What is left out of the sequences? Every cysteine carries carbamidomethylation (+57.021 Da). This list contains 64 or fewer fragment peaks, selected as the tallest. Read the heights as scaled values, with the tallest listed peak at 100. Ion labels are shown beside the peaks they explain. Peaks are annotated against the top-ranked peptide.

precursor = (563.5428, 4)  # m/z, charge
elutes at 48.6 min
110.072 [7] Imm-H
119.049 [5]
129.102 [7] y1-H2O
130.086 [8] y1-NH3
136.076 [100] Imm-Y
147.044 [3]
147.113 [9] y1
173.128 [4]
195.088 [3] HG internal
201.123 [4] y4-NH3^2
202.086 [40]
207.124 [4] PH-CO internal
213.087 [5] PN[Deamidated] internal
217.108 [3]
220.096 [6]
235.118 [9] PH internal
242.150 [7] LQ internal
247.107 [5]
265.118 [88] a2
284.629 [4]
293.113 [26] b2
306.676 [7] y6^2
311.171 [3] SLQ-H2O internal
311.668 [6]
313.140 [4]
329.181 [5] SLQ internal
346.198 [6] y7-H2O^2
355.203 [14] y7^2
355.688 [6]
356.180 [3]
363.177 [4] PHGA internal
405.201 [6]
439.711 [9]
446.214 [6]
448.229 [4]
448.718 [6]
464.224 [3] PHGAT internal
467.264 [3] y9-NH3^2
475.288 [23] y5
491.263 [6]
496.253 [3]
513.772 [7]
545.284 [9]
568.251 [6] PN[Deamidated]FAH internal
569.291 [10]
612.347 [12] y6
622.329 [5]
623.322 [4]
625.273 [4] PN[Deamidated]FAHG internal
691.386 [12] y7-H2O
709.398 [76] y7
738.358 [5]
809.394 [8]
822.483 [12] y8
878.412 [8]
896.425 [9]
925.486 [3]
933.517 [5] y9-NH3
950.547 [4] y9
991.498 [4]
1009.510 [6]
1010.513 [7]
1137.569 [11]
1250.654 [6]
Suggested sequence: YEPN[Deamidated]FAHGLASLQIPHGATVK
Match confidence: very likely, 85%
Elemental formula: C103H155N27O30; Precursor error: -0.5 ppm; Intensity explained: 67%; Backbone bonds with an ion: 7 of 20; Organism: Homo sapiens; Order not fixed by the main ion series: Y1-E2, P3-L12, G17-V20

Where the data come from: Sample: Homo sapiens. Proteolysis was carried out with trypsin. How were the ions fragmented? By HCD.